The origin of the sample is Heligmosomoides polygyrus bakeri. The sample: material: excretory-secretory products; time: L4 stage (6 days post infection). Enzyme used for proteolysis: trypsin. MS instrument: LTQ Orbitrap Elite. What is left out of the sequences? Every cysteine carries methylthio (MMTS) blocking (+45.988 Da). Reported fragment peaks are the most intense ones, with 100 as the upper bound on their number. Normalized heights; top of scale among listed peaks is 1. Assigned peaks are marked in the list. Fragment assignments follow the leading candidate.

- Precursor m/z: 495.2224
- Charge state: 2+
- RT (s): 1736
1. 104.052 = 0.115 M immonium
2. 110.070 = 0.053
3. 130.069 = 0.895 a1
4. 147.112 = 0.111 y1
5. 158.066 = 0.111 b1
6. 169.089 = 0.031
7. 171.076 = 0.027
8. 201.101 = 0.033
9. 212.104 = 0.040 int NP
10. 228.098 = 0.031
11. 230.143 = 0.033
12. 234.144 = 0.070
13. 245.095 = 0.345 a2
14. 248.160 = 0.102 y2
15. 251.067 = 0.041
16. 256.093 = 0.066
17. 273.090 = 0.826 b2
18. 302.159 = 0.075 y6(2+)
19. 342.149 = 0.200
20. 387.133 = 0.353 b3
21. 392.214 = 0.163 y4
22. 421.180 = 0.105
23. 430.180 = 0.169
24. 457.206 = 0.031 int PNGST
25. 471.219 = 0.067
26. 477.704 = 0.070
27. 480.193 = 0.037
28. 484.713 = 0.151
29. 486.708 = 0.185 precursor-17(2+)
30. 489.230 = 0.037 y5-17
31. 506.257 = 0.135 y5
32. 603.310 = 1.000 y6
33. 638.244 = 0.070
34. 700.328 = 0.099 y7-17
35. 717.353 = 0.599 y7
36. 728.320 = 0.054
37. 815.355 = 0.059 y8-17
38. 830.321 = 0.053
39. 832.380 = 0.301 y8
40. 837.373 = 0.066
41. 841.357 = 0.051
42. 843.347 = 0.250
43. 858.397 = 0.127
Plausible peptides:
- [Delta:H(2)C(2)]-MDNPNGSTK (90%)
PTMs: an acetaldehyde adduct on the N-terminus; Theoretical neutral mass: 988.4284 Da; Precursor error: +1.9 ppm; Matched intensity: 75%; Bonds covered: 7 of 8